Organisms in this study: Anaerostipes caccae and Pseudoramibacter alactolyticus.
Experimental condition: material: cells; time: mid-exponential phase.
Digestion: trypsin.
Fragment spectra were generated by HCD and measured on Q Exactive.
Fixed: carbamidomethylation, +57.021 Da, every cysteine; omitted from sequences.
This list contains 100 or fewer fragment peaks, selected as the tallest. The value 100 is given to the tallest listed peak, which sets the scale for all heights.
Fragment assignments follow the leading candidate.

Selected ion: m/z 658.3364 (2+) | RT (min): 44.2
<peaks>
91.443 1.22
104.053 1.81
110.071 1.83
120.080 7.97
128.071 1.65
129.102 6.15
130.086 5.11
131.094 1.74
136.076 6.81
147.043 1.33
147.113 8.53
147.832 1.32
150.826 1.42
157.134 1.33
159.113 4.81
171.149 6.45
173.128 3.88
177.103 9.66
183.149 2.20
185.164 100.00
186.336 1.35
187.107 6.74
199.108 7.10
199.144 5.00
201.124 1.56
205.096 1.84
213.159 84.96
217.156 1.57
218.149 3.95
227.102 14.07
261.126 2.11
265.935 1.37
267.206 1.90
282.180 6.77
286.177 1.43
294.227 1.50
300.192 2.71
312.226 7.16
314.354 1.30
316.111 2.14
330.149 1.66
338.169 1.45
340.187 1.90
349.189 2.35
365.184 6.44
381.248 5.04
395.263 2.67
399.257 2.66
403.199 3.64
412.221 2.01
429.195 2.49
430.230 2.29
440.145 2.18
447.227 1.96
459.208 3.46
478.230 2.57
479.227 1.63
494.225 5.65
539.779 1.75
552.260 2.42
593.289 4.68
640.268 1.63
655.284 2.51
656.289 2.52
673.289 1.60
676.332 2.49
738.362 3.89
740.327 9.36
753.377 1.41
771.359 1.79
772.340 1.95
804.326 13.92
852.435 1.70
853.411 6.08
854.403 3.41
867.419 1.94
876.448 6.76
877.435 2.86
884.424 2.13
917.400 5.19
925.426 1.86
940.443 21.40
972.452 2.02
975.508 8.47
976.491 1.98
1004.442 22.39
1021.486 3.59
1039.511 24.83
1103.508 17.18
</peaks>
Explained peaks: y1 at 147.113, y2 at 218.149, y3 at 365.184, y4 at 494.225, y6 at 804.326, y7 at 917.400, y7^2 at 459.208, y8 at 1004.442, y9 at 1103.508, y9^2 at 552.260, b2 at 213.159, b3 at 312.226, b4 at 399.257, y1-H2O at 129.102, y1-NH3 at 130.086, y2-NH3 at 201.124, y4-CH4SO at 430.230, y5-CH4SO at 593.289, y5-NH3 at 640.268, y6-CH4SO at 740.327, y7-CH4SO at 853.411, y8-CH4SO at 940.443, y9-CH4SO at 1039.511, b4-H2O at 381.248, a2 at 185.164, internal-VS-CO at 159.113, internal-VV-CO at 171.149, internal-VS at 187.107, internal-VV at 199.144, internal-LM[Oxidation] at 261.126, internal-VSL-H2O at 282.180, internal-VVS at 286.177, internal-VSL at 300.192, internal-M[Oxidation]YE at 440.145, internal-VSLM[Oxidation] at 447.227, imm(M) at 104.053, imm(Y) at 136.076
Candidate: IVVSLM[Oxidation]YEM[Oxidation]AK - 0.99
Modified residues: oxidation on M6 and oxidation on M9 | Calculated monoisotopic mass: 1314.6563 Da | Intensity explained: 74% | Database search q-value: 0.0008 | Organism: Pseudoramibacter alactolyticus | Precursor neutral mass: 1314.658 Da | Residues whose order the peaks leave open: I1-V2, M6-Y7